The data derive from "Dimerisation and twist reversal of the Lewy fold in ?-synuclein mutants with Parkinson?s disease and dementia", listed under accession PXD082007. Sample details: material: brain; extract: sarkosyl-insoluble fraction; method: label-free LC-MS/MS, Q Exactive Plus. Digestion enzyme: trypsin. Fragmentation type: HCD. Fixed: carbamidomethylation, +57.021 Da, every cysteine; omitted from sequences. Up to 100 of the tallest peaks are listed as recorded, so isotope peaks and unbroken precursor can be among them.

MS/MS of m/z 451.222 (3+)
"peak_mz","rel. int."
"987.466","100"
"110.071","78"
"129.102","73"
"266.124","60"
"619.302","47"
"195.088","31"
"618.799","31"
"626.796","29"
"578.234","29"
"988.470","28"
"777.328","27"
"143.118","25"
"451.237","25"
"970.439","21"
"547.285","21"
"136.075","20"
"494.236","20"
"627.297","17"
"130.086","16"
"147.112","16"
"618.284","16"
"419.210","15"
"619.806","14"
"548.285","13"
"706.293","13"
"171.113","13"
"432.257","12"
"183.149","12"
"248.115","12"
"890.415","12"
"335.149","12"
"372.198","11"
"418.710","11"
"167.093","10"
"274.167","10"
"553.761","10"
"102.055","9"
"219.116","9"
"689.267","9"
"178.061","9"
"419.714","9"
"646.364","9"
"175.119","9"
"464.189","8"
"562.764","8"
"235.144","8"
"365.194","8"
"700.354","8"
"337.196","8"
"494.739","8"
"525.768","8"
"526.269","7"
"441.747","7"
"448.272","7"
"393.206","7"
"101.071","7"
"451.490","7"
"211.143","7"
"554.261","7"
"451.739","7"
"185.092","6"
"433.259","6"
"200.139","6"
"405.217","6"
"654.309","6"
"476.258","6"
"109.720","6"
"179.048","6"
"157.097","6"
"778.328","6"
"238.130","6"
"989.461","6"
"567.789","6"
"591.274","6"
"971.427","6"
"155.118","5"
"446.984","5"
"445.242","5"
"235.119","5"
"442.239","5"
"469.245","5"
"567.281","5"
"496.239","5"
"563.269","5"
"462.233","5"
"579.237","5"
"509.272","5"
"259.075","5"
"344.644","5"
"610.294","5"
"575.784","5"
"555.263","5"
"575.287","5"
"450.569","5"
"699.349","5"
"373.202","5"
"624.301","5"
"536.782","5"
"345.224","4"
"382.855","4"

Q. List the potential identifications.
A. {"VAGHPLAQNERC": "confident"}

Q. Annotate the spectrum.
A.
m/z 101.071: Q immonium
m/z 102.055: E immonium
m/z 110.071: H immonium
m/z 143.118: a2+
m/z 171.113: b2+
m/z 179.048: y1+
m/z 200.139: a3+
m/z 266.124: internal-AGH
m/z 335.149: y2+
m/z 337.196: a4+
m/z 344.644: y5-H2O++
m/z 365.194: b4+
m/z 464.189: y3+
m/z 494.236: y8++
m/z 494.739: y8++ isotope
m/z 553.761: y9-H2O++
m/z 554.261: y9-H2O++ isotope
m/z 562.764: y9++
m/z 563.269: y9++ isotope
m/z 578.234: y4+
m/z 579.237: y4+ isotope
m/z 591.274: y10++
m/z 618.284: y11-NH3++
m/z 626.796: y11++
m/z 627.297: y11++ isotope
m/z 646.364: b7+
m/z 689.267: y5-NH3+
m/z 706.293: y5+
m/z 777.328: y6+
m/z 778.328: y6+ isotope
m/z 890.415: y7+
m/z 970.439: y8-NH3+
m/z 987.466: y8+
m/z 988.470: y8+ isotope

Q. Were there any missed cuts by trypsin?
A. 1, after R11.

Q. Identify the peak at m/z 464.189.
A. For m/z 464.189, the assignment is y3+: the last 3 residues (ERC), charge 1+.

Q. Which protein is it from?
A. Sorting nexin-3 (SNX3, O60493), residues 129 to 140.